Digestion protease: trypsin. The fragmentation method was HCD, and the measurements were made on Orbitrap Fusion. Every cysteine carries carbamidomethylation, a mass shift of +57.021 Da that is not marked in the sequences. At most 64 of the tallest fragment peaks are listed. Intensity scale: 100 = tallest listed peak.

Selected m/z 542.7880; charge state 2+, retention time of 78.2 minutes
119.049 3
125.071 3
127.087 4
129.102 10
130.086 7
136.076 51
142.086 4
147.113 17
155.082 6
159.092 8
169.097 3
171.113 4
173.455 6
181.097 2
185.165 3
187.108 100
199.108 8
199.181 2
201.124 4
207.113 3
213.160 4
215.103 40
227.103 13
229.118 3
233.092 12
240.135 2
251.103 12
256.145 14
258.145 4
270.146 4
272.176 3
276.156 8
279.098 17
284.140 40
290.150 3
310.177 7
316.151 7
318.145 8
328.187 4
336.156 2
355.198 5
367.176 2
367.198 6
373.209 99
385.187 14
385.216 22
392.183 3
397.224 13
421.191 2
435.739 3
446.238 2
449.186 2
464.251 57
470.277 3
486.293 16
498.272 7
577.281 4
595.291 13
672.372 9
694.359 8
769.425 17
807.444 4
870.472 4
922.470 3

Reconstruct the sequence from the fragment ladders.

In neutral form, the 2+ precursor at m/z 542.7880 has a mass of 1083.561 Da.

y series | from C-terminus | start H2O + H+ (19.018):
y1 147.113: +128.095 = K
y2 276.156: +129.043 = E
y3 373.209: +97.053 = P
y4 486.293: +113.084 = L/I
y5 672.372: +186.079 = W
y6 769.425: +97.053 = P
y7 870.472: +101.047 = T
Difference between MH+ and the last y ion: 214.10 = a gap that may be D + V (this step gives no order)

From a start of one proton (1.007), the b ions read from the N-terminal end:
b2 215.103: +214.096 = a gap that may be D + V (this step gives no order)
b3 316.151: +101.048 = T

These singly charged ions give only part of the sequence: [214.096 Da]TPWLPEK. Leu and Ile weigh the same, so both are written L.

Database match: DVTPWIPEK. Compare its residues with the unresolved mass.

214.096 = DV (calculated 214.095)
Its calculated mass is 1083.560 Da, and the precursor gives 1083.561.

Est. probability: 0.99
Fragment ions:
  129.102 y1-18
  130.086 y1-17
  147.113 y1
  159.092 immonium W
  171.113 internal-TP-28
  181.097 internal-TP-18
  187.108 a2
  199.108 internal-TP
  201.124 internal-VT
  215.103 b2
  227.103 internal-PE
  256.145 internal-PW-28
  258.145 y2-18
  276.156 y2
  284.140 internal-PW
  316.151 b3
  355.198 y3-18
  367.176 internal-TPW-18
  373.209 y3
  385.187 internal-TPW
  385.216 y6^2+
  397.224 internal-PWI
  435.739 y7^2+
  486.293 y4
  498.272 internal-TPWI
  672.372 y5
  694.359 b6-18
  769.425 y6
  870.472 y7
Probable co-eluting peptide: YDIVMPGYK [z=2] - b2 279.098, y2 310.177, y3 367.198, b3 392.183, y4 464.251, y5 595.291, y7 807.444, y8 922.470